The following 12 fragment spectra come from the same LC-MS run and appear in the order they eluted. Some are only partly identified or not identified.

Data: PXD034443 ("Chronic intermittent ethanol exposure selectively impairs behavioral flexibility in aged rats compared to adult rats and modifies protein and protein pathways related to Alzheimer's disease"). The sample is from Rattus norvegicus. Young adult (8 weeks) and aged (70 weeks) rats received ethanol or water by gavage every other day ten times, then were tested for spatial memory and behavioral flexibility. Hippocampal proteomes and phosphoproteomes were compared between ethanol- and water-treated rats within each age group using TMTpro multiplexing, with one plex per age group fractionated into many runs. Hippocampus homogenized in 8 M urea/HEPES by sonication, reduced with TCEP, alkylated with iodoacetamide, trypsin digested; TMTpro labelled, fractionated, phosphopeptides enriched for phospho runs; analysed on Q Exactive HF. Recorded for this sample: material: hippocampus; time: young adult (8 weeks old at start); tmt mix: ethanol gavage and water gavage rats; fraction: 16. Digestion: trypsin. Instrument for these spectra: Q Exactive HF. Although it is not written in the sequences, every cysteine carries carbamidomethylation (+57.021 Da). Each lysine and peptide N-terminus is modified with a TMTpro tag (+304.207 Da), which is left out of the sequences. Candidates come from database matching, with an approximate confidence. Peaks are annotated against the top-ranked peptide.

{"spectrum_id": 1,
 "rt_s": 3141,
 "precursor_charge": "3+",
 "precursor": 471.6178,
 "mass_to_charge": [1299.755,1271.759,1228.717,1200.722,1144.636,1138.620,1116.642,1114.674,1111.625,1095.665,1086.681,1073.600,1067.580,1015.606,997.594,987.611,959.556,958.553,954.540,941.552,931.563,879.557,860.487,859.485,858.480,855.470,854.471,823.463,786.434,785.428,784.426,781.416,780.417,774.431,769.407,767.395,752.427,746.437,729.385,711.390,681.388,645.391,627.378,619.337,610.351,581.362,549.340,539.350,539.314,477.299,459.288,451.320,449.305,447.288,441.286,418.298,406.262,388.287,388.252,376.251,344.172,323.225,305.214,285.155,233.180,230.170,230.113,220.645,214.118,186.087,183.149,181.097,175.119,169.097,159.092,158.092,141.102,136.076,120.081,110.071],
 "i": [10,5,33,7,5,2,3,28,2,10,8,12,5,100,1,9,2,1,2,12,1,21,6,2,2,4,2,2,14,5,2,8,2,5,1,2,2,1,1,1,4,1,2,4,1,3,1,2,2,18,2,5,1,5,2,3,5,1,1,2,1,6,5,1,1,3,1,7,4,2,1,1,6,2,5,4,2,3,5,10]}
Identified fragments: none
Possible identities: no confident match

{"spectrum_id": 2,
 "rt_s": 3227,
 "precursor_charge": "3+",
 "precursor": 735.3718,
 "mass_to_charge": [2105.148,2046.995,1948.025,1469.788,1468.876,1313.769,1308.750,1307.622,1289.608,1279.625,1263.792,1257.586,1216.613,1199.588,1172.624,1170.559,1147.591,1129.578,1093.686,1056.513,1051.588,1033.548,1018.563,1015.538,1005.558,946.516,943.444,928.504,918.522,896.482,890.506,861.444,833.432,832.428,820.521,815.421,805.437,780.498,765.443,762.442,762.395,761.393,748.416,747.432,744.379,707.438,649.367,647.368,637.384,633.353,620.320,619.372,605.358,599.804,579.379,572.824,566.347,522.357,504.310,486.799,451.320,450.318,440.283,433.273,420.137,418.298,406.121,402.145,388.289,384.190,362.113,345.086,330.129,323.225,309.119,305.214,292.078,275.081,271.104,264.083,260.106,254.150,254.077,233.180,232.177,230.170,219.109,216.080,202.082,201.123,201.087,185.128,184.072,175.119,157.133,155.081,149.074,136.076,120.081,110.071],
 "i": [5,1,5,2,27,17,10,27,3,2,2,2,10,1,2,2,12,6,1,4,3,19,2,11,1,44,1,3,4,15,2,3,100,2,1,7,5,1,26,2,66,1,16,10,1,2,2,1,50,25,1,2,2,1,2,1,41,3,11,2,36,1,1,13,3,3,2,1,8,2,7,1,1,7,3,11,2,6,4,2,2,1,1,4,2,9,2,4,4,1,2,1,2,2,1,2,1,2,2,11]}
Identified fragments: none
Possible identities: unknown

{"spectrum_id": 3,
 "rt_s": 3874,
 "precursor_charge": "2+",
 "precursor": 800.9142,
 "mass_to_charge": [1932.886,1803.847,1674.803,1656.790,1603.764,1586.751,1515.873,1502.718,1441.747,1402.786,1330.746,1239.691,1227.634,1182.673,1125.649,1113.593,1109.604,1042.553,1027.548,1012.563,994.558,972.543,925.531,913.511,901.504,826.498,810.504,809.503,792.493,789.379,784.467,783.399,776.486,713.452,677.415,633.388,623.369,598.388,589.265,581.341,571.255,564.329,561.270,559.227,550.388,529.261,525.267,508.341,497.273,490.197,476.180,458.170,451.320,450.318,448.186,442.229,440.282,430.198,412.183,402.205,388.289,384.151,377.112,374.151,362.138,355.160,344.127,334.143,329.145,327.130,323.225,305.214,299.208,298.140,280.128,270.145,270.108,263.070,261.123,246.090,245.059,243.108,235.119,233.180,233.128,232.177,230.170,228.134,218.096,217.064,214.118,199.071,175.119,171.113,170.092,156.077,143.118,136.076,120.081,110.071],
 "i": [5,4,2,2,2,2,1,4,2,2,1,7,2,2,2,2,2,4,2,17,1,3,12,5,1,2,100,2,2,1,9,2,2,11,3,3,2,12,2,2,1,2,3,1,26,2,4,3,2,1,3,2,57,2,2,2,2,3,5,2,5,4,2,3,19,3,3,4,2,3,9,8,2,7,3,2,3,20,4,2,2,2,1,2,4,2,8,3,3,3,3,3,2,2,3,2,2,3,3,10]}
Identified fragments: none
Possible identities: unassigned
A peptide near this m/z would explain some peaks: NASNPLAHYDDTAEEILQQCDGK [z=4] - y1+ 451.320, y2+ 508.341, y3+ 623.369, y4+ 783.399, b6+ 901.504, b7+ 972.543, b8+ 1109.604, b11+ 1502.718, b12+ 1603.764, b13+ 1674.803, b14+ 1803.847, b15+ 1932.886

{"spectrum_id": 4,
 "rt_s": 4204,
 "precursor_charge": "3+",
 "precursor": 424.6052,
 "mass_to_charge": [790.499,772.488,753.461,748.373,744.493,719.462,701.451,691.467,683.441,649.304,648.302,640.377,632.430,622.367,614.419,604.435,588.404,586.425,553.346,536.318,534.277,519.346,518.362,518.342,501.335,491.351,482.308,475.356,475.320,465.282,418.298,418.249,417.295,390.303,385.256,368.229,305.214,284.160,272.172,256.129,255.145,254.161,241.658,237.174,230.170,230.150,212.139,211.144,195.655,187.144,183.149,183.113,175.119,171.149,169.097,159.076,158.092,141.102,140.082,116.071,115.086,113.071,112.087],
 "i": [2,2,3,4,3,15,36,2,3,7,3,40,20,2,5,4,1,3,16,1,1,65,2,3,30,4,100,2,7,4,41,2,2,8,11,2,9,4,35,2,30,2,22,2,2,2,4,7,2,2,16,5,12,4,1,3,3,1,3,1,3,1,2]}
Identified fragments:
- 175.119: y1+
- 272.172: y2+
- 385.256: y3+
- 482.308: y4+
- 241.658: y4++
- 553.346: y5+
- 640.377: y6+
- 753.461: y7+
- 418.298: b1+
- 519.346: b2+
- 632.430: b3+
- 719.462: b4+
- 790.499: b5+
- 158.092: y1-NH3+
- 254.161: y2-H2O+
- 255.145: y2-NH3+
- 368.229: y3-NH3+
- 465.282: y4-NH3+
- 536.318: y5-NH3+
- 622.367: y6-H2O+
- 501.335: b2-H2O+
- 614.419: b3-H2O+
- 701.451: b4-H2O+
- 772.488: b5-H2O+
- 390.303: a1+
- 491.351: a2+
- 604.435: a3+
- 691.467: a4+
- 141.102: int AP-CO
- 159.076: int SA
- 169.097: int AP
- 183.149: int PL-CO
- 211.144: int PL
- 256.129: int SAP
- 112.087: immonium R-NH3
- 305.214: cleaved tag
Possible identities:
1) LTLSAPLPR (90%)

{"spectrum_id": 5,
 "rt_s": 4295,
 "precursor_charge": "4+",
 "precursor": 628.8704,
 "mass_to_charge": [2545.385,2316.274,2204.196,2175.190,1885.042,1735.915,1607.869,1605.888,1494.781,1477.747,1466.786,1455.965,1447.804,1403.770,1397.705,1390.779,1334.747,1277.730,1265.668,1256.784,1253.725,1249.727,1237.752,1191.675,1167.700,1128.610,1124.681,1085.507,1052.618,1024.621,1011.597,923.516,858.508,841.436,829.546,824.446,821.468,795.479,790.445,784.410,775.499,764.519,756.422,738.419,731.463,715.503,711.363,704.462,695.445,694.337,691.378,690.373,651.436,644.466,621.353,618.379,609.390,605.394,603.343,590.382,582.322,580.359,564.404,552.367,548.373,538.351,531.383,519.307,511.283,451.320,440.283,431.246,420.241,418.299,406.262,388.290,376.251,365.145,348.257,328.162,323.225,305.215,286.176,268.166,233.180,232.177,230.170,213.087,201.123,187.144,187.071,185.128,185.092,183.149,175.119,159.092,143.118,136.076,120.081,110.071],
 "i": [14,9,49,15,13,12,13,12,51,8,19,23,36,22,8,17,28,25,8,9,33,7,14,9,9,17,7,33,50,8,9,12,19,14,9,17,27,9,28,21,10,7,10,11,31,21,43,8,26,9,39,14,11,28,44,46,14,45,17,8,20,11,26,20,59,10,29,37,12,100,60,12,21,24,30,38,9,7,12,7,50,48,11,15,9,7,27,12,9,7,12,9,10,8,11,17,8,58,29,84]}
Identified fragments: none
Possible identities: not identified

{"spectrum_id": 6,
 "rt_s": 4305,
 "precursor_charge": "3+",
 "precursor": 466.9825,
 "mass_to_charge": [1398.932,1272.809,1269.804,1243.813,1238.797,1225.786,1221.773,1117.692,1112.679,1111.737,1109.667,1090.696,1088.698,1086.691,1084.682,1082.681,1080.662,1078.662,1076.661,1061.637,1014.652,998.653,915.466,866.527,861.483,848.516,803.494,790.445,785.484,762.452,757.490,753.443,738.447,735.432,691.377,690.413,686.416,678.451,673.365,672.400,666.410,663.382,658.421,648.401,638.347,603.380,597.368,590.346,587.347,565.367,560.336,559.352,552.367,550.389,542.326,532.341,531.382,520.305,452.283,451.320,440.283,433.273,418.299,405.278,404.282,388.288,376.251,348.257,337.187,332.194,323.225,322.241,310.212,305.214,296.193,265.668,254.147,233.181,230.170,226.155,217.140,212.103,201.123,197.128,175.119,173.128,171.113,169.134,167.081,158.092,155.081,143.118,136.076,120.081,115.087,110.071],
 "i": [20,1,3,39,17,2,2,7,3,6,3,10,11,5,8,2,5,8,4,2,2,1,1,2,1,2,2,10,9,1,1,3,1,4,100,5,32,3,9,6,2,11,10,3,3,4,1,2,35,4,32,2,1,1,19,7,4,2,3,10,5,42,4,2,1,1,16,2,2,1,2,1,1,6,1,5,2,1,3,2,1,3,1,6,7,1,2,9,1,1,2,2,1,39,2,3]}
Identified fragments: none
Possible identities: no confident match

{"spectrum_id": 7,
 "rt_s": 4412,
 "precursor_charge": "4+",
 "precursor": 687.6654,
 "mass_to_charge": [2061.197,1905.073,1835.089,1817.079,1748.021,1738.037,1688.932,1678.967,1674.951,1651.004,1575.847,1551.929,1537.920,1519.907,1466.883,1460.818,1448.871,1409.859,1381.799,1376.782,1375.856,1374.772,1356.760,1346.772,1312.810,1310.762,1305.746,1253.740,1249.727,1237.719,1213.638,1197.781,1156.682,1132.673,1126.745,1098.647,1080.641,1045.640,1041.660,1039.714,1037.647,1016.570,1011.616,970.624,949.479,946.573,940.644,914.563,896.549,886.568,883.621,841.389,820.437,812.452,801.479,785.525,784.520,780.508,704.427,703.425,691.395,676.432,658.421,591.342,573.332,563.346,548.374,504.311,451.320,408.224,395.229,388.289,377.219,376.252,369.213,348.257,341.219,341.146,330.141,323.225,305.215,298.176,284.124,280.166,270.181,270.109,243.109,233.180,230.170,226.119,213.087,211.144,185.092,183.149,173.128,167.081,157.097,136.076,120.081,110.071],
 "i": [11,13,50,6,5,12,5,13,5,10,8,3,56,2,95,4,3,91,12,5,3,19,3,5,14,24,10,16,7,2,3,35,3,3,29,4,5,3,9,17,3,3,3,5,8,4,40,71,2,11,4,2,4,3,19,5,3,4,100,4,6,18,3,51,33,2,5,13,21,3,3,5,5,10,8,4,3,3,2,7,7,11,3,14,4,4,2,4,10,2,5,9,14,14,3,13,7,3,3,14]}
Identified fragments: none
Possible identities: unknown

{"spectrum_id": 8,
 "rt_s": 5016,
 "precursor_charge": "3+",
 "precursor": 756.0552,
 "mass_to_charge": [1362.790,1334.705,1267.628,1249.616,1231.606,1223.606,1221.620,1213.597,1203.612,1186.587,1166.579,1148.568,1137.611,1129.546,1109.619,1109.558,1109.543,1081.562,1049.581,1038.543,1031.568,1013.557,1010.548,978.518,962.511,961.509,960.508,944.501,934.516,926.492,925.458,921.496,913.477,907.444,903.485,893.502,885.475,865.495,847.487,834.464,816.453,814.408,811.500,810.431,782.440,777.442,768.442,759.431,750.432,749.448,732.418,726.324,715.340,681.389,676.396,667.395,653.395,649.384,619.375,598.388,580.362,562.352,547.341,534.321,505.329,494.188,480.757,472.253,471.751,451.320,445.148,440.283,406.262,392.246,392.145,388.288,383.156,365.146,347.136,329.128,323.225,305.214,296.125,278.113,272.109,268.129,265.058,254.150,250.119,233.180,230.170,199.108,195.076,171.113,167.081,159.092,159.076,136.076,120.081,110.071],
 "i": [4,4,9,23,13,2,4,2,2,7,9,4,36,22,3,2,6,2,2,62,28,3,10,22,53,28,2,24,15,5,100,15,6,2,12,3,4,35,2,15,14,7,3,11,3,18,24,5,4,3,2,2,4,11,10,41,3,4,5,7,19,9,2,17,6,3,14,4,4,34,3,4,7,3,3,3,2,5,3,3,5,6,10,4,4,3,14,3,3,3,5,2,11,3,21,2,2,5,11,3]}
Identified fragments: none
Possible identities: unknown

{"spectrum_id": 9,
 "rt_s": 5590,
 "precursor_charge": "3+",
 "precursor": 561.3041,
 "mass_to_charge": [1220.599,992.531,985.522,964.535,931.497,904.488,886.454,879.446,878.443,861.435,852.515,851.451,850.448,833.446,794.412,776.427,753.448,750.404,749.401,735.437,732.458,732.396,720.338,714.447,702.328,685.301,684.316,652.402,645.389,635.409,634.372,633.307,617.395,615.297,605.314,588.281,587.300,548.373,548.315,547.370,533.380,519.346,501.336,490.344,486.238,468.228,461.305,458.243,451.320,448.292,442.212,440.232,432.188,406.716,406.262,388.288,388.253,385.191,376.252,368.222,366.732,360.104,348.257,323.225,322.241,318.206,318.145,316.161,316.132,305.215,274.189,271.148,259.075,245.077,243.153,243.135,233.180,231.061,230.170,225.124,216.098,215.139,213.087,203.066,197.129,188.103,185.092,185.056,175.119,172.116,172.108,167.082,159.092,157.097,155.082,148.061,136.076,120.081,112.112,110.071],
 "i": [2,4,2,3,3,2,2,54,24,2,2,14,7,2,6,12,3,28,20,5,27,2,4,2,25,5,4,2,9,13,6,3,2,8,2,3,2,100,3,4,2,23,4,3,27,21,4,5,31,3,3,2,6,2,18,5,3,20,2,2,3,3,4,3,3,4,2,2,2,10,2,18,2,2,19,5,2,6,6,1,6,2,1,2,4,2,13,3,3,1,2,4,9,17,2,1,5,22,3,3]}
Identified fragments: none
Possible identities: not identified

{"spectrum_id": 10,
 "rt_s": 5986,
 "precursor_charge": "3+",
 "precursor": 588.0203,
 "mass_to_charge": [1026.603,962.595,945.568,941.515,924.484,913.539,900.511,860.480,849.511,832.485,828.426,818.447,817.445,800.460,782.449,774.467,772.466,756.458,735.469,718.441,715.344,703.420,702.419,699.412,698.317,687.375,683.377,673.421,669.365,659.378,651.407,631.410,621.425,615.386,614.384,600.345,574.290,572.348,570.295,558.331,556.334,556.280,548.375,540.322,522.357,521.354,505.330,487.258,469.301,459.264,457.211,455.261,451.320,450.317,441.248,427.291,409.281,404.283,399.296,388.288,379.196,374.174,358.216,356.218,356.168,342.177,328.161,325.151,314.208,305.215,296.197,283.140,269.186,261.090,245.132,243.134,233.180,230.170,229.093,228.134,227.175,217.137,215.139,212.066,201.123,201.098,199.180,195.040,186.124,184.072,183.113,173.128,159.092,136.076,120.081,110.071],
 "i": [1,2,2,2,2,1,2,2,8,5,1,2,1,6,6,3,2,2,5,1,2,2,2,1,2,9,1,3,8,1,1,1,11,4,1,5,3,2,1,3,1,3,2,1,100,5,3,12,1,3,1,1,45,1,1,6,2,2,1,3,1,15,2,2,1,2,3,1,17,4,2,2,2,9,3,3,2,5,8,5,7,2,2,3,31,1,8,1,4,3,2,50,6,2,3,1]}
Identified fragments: none
Possible identities: no reliable match

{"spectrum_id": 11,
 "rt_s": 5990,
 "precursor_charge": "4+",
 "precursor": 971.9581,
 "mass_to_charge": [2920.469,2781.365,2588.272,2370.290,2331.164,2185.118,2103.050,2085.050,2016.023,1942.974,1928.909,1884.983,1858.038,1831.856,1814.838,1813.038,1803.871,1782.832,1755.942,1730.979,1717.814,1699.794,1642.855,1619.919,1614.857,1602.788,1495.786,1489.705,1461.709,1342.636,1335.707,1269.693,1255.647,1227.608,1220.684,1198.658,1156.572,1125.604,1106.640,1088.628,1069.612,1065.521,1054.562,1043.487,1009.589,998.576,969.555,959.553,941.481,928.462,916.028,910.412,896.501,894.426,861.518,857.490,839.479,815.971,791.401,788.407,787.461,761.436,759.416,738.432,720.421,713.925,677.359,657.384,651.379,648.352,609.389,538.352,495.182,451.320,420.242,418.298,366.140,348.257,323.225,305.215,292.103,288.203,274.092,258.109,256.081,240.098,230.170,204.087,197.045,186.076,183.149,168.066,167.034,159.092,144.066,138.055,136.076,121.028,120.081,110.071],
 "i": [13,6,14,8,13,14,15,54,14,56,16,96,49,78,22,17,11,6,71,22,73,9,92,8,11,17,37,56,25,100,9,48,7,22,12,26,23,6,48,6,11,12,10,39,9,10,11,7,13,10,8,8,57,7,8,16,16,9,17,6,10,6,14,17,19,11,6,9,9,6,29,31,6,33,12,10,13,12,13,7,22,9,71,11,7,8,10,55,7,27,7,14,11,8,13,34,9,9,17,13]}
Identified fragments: none
Possible identities: none found

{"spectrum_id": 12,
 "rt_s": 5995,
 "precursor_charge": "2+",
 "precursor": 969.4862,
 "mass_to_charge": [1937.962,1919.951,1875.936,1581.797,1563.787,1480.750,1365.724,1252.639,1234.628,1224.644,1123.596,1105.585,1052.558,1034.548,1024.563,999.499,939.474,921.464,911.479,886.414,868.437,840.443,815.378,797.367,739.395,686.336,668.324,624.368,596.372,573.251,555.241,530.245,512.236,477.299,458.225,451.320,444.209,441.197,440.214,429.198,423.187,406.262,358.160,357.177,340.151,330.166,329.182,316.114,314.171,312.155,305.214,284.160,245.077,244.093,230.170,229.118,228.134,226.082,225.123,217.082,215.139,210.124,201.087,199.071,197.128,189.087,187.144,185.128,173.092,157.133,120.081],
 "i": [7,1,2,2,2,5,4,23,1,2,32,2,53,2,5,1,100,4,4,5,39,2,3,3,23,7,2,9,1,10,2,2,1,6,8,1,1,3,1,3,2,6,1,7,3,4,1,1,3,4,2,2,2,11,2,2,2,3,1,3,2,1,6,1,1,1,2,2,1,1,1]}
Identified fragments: none
Possible identities: no confident match